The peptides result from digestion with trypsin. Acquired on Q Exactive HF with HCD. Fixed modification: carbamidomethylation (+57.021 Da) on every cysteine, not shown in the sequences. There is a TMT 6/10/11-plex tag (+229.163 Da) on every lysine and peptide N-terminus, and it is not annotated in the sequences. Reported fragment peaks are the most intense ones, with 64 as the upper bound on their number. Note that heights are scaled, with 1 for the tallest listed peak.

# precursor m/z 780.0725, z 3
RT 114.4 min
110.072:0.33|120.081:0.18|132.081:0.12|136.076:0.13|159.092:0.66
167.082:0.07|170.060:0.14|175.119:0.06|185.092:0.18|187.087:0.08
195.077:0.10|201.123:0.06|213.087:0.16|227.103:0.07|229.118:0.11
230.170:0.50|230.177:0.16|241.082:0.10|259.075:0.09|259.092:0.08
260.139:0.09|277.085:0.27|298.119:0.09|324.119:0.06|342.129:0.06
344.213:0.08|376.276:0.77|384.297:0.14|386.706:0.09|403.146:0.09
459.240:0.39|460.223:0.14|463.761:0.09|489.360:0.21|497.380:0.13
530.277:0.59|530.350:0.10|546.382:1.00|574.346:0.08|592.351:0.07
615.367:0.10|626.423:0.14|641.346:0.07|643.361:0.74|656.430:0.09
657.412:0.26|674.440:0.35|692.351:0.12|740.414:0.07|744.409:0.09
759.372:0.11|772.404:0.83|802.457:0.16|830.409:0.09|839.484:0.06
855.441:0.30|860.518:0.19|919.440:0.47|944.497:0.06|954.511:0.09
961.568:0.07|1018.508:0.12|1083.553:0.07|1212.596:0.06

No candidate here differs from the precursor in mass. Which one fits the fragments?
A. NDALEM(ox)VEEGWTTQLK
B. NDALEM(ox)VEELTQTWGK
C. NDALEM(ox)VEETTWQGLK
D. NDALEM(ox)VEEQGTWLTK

C, peptide NDALEM(ox)VEETTWQGLK. The b and y ions that match come to 9 for A, 8 for B, 13 for C and 8 for D.

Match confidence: very high, 99%
Fragment assignments:
159.092,imm. W
201.123,internal VE-CO
229.118,internal VE
230.170,intact tag
241.082,internal EE-H2O
259.075,internal EM(ox)-H2O
259.092,internal EE
277.085,internal EM(ox)
344.213,b1
376.276,y1
459.240,b2
489.360,y2
530.277,b3
546.382,y3
615.367,a4
643.361,b4
656.430,y4-H2O
657.412,y4-NH3
674.440,y4
744.409,a5
772.404,b5
855.441,b6-CH4SO
860.518,y5
919.440,b6
954.511,b7-CH4SO
961.568,y6
1018.508,b7
1083.553,b8-CH4SO
1212.596,b9-CH4SO